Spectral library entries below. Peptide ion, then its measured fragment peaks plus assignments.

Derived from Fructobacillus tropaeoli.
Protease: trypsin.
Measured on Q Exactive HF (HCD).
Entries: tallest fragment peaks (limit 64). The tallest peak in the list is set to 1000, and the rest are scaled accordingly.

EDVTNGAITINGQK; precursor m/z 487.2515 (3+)
54.143[29],
56.050[31],
69.071[59],
70.066[65],
72.081[336] (imm(V)),
74.061[115] (y(1)²⁺),
84.045[70] (imm(E-H2O)),
84.081[99] (imm(K-NH3)),
86.097[1000] (imm(L/I)),
87.056[53] (imm(N)),
88.040[59] (imm(D)),
101.071[90] (imm(Q)),
102.055[46] (a(1)),
104.053[27],
120.081[38],
129.066[25] (internal GA),
129.102[96] (y(1)-H2O),
130.086[41] (y(1)-NH3),
131.082[18],
136.076[75],
147.113[82] (y(1)),
157.133[28] (internal AI-CO),
172.072[56] (internal NG),
175.119[92],
181.060[18],
183.113[20] (internal VT-H2O),
185.128[23] (internal AI),
186.124[65],
187.108[18],
187.144[125] (internal IT-CO),
189.098[18],
197.129[22] (internal IT-H2O),
199.072[27],
201.124[32] (internal VT),
215.139[54] (internal IT),
216.098[34] (internal TN),
227.066[29] (b(2)-H2O),
228.135[18] (internal IN),
229.118[18],
243.110[25] (internal NGA),
245.077[41] (b(2)),
258.143[35] (y(2)-NH3),
273.120[39] (internal TNG),
275.171[25] (y(2)),
286.150[41],
298.139[36],
299.135[36],
300.130[33] (internal NGQ),
303.739[37],
327.131[20],
332.192[68] (y(3)),
344.153[21],
409.171[20],
427.182[35] (b(4)-H2O),
429.207[42] (y(4)-NH3),
446.236[150] (y(4)),
470.274[26],
559.320[78] (y(5)),
598.248[62] (b(6)-H2O),
599.240[23],
616.251[24] (b(6)),
643.340[18] (y(6)-NH3),
660.369[131] (y(6)),
773.454[21] (y(7))
P(correct): 99%

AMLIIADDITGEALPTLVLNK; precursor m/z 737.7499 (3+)
56.050[32],
70.030[21],
70.066[205] (imm(P)),
72.081[128] (imm(V)),
74.060[67] (y(1)²⁺),
84.045[51] (imm(E-H2O)),
84.081[38] (imm(K-NH3)),
86.097[1000] (imm(L/I)),
102.055[98] (imm(E)),
104.053[26] (imm(M)),
116.708[20],
120.081[46],
127.087[93],
129.102[97] (y(1)-H2O),
136.076[37],
147.112[53] (y(1)),
157.134[27] (internal IA-CO),
159.075[40] (internal TG),
171.113[38] (internal PT-CO),
175.089[137] (a(2)),
181.096[32] (internal PT-H2O),
185.128[22] (internal IA),
187.071[83] (internal AD),
199.107[32] (internal PT),
199.180[81] (internal LI-CO),
201.086[22] (internal EA),
201.123[27],
203.085[299] (b(2)),
212.600[292],
213.160[23] (internal LV),
215.139[22] (internal IT),
227.175[53] (internal LI),
258.107[47] (internal GEA),
261.155[72] (y(2)),
271.145[31],
288.121[52] (internal TGE),
294.180[54] (internal LPT-H2O),
300.150[24],
302.097[47] (internal ADD),
303.736[86],
312.190[75] (internal LPT),
316.168[304] (b(3)),
331.492[22],
374.237[97] (y(3)),
381.756[22],
383.262[24],
392.751[31] (y(7)²⁺),
401.258[54] (a(4)),
411.258[81] (internal PTLV),
415.180[58] (internal IADD),
429.253[159] (b(4)),
473.305[59] (y(4)),
487.172[23],
496.354[28],
498.215[25],
500.289[31],
506.326[23],
524.341[32] (internal PTLVL),
542.336[37] (b(5)),
562.023[21],
586.401[33] (y(5)),
613.360[24],
784.488[164] (y(7)),
1149.967[26]
P(correct): 99%

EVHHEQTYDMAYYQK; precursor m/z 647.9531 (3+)
56.050[108],
70.066[62],
72.082[110] (imm(V)),
74.060[142] (y(1)²⁺),
84.045[219] (imm(E-H2O)),
84.081[164] (imm(K-NH3)),
86.097[284],
101.071[179] (imm(Q)),
102.055[101] (a(1)),
104.053[232] (imm(M)),
110.072[201] (imm(H)),
120.081[43],
129.102[258] (y(1)-H2O),
130.086[90] (y(1)-NH3),
136.076[1000] (imm(Y)),
147.113[186] (y(1)),
159.076[27],
171.076[33],
175.117[36],
181.096[35],
183.113[66],
185.165[55],
201.123[187] (a(2)),
207.112[30],
219.079[31] (internal DM-CO),
229.118[31] (b(2)),
237.123[84],
240.134[62],
241.081[26],
243.134[31],
247.074[42] (internal DM),
257.161[76] (y(2)-H2O),
258.144[218] (y(2)-NH3),
259.093[101],
267.109[36] (internal HE),
275.125[40] (internal HH),
275.173[113] (y(2)),
276.154[119],
279.097[43] (internal YD),
292.128[133] (internal YQ),
299.139[55] (internal YY-CO),
303.729[130],
316.153[26],
318.111[70] (internal DMA),
327.134[33] (internal YY),
348.167[49] (b(3)-H2O),
366.180[45] (b(3)),
371.668[47] (b(6)-H2O²⁺),
380.143[53] (internal TYD),
389.239[61],
403.202[27],
413.186[50],
422.194[28] (b(7)-H2O²⁺),
438.234[145] (y(3)),
485.224[40] (b(4)-H2O),
503.238[31] (b(4)),
518.285[25],
601.298[91] (y(4)),
614.266[53] (b(5)-H2O),
629.314[70],
632.275[34] (b(5)),
672.332[74] (y(5)),
714.726[40],
742.312[28] (b(6)-H2O)
P(correct): 99%

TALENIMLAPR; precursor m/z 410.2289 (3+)
50.698[14],
56.050[251],
57.071[14],
61.011[96],
69.071[49],
70.066[80] (imm(P)),
72.081[49],
74.061[57] (a(1)),
84.045[19] (imm(E-H2O)),
84.081[31],
86.097[1000] (imm(L/I)),
87.056[28] (imm(N)),
101.071[32],
104.053[441] (imm(M)),
112.087[17] (imm(R-NH3)),
115.087[21],
120.081[97],
129.102[29],
130.086[19],
140.082[17],
145.097[106] (a(2)),
147.113[39],
157.133[37] (internal AL-CO),
158.093[17] (y(1)-NH3),
172.115[25],
173.092[104] (b(2)),
175.119[115] (y(1)),
185.129[34] (internal AL),
199.180[56],
200.140[21] (internal NI-CO),
212.140[14],
212.298[72],
215.139[33] (internal LE-CO),
217.137[174] (internal IM-CO),
218.150[16],
226.082[17] (internal EN-H2O),
228.135[14] (internal NI),
241.153[23],
243.134[45] (internal LE),
244.092[31] (internal EN),
245.132[43] (internal IM),
255.145[163] (y(2)-NH3),
268.166[16] (b(3)-H2O),
272.171[111] (y(2)),
286.177[51] (b(3)),
303.733[19],
326.182[22] (y(3)-NH3),
331.236[14],
343.209[156] (y(3)),
354.245[13],
357.177[77] (internal LEN),
376.188[17],
403.246[22],
415.219[30] (b(4)),
456.293[501] (y(4)),
494.229[13],
511.249[26] (b(5)-H2O),
512.235[21] (b(5)-NH3),
529.261[38] (b(5)),
587.333[125] (y(5)),
593.328[36],
597.325[13],
625.326[15],
642.351[23] (b(6))
P(correct): 99%

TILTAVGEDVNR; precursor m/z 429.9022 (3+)
55.055[88],
56.050[41],
70.066[94],
72.081[1000] (imm(V)),
73.047[28],
74.061[68] (a(1)),
84.045[124] (imm(E-H2O)),
84.081[54],
86.097[445] (imm(L/I)),
88.040[33] (imm(D)),
91.058[42],
101.071[72],
102.055[158] (imm(E)),
104.053[27],
120.081[81],
129.102[66],
130.050[23],
136.076[44],
141.066[69],
142.123[30],
143.117[47] (internal AV-CO),
145.097[27] (internal TA-CO),
147.113[35],
158.093[22] (y(1)-NH3),
159.077[112] (internal GE-CO),
159.092[24],
167.055[38],
169.134[25],
170.045[26],
171.113[28] (internal AV),
173.092[34] (internal TA),
173.129[23],
175.119[126] (y(1)),
187.071[106] (internal GE),
187.108[54],
187.144[387] (a(2)),
197.128[101] (b(2)-H2O),
199.180[35] (internal IL-CO),
201.122[33],
207.113[48],
215.139[196] (b(2)),
227.177[38] (internal IL),
256.130[25],
268.165[107] (internal LTA-H2O),
272.135[76] (y(2)-NH3),
286.177[26] (internal LTA),
289.161[121] (y(2)),
302.099[36] (internal GED),
303.731[66],
310.213[36] (b(3)-H2O),
328.223[33] (b(3)),
341.018[26],
341.220[22],
351.202[48],
359.028[161],
369.214[75],
388.230[184] (y(3)),
411.260[53] (b(4)-H2O),
464.287[45],
482.298[51] (b(5)-H2O),
500.312[23] (b(5)),
503.257[242] (y(4)),
632.304[29] (y(5)),
689.322[124] (y(6))
P(correct): 99%